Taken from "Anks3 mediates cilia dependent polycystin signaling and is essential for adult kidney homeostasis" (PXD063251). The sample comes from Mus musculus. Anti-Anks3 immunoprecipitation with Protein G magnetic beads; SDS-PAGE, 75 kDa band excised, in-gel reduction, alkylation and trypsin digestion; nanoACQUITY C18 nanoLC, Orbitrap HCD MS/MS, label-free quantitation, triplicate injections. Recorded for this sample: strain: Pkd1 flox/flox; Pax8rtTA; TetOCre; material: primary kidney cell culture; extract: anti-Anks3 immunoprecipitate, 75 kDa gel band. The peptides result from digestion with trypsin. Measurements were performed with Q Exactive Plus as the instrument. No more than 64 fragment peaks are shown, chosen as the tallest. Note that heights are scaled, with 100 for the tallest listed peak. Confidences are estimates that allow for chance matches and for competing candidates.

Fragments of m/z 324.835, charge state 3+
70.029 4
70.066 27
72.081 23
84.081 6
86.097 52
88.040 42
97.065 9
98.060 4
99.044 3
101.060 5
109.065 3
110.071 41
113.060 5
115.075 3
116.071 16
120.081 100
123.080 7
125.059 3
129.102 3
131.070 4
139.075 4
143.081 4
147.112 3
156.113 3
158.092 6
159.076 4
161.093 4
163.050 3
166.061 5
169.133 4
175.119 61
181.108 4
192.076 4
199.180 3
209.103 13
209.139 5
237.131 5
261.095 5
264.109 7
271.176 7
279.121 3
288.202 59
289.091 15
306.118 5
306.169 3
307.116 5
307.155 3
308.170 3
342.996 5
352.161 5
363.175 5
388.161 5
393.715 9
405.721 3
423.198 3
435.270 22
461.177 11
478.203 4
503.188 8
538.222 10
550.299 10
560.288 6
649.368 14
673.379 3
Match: DAHVDFLR
Confidence: 99%
Mods: none | Calculated mass: 971.4825 Da | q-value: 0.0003 | Species: Mus musculus
Peak assignments:
ion	m/z
imm. V	72.081
imm. L/I	86.097
a1+	88.040
imm. H	110.071
imm. F	120.081
y1-NH3+	158.092
a2+	159.076
y1+	175.119
internal AH-CO	181.108
internal AH	209.103
y2-NH3+	271.176
y2+	288.202
b3-H2O+	306.118
internal AHV	308.170
internal HVD	352.161
y6++	393.715
b4+	423.198
y3+	435.270
b5+	538.222
y4+	550.299
y5+	649.368